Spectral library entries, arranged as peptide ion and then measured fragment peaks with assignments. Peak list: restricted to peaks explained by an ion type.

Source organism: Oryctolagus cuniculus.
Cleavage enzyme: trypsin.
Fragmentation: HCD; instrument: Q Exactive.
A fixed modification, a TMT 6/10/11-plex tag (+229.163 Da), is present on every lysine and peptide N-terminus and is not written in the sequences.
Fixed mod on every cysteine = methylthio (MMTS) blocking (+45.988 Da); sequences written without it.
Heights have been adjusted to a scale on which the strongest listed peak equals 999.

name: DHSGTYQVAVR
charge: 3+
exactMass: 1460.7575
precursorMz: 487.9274
m_z: [136.076, 175.119, 345.197, 230.170, 241.632, 444.295, 110.072, 355.177, 572.350, 555.325, 345.224, 313.658, 276.142, 482.255, 304.653, 285.148, 626.309, 158.092, 454.260, 735.415, 171.113, 143.118, 709.346, 328.198, 112.087, 101.071]
abundance: [999, 592, 491, 412, 397, 376, 363, 338, 310, 246, 245, 240, 232, 210, 192, 177, 169, 158, 154, 141, 125, 123, 123, 110, 110, 95]
annotation: ["imm(Y)", "y1+", "b1+", "tag ion", "b2++", "y4+", "imm(H)", "b5-H2O++", "y5+", "y5-NH3+", "y3+", "b4++", "b3-H2O++", "b2+", "b4-H2O++", "b3++", "b4+", "y1-NH3+", "a2+", "y6+", "int VA", "int VA-CO", "b5-H2O+", "y3-NH3+", "imm(R-NH3)", "imm(Q)"]
Est. probability: 99%

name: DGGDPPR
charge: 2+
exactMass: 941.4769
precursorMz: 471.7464
m_z: [175.119, 369.224, 574.267, 255.145, 158.092, 230.170, 272.172, 352.198, 351.214, 459.239, 345.196, 112.087, 157.108, 195.112]
abundance: [999, 876, 632, 123, 114, 113, 101, 81, 80, 76, 65, 64, 45, 41]
annotation: ["y1+", "y3+", "b4+", "y2-NH3+", "y1-NH3+", "tag ion", "y2+", "y3-NH3+", "y3-H2O+", "b3+", "b1+", "imm(R-NH3)", "y1-H2O+", "int PP"]
Est. probability: 95%